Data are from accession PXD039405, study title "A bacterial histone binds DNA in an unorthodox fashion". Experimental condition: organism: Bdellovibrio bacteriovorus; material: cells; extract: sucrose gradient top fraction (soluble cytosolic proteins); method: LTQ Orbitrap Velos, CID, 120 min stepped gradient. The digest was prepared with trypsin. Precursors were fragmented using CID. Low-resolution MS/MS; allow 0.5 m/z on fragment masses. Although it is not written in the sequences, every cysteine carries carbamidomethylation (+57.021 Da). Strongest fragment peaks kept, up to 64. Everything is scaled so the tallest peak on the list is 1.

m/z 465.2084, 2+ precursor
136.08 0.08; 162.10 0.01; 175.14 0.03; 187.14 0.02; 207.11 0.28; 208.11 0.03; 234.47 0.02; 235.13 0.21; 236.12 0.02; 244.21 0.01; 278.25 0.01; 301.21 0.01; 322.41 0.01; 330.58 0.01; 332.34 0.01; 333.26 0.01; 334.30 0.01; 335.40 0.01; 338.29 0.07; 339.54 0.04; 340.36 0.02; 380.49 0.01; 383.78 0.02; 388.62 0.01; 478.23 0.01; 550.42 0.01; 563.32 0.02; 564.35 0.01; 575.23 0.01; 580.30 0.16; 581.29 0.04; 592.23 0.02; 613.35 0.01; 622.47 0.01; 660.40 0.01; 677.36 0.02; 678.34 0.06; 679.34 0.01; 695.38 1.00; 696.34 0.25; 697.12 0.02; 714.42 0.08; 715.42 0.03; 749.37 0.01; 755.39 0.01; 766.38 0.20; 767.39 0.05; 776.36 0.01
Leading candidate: YADQNYR, 0.99
Chemical formula: C40H56N12O14
Theoretical neutral mass: 928.4039 Da
Precursor error: -1.8 ppm
Matched intensity: 79%
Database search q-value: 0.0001
Protein: Uncharacterized protein (Bd1199, Q6MNP4)
Precursor neutral mass: 928.402 Da
Stretches of unproven order: Q4-N5
Peak labels:
m/z 175.14: y1
m/z 338.29: y2
m/z 580.30: y4
m/z 695.38: y5
m/z 766.38: y6
m/z 383.78: y6^2+
m/z 235.13: b2
m/z 563.32: y4-NH3
m/z 677.36: y5-H2O
m/z 678.34: y5-NH3
m/z 207.11: a2
m/z 564.35: y4-NH3 M+1
m/z 581.29: y4 M+1
m/z 679.34: y5-NH3 M+1
m/z 696.34: y5 M+1
m/z 767.39: y6 M+1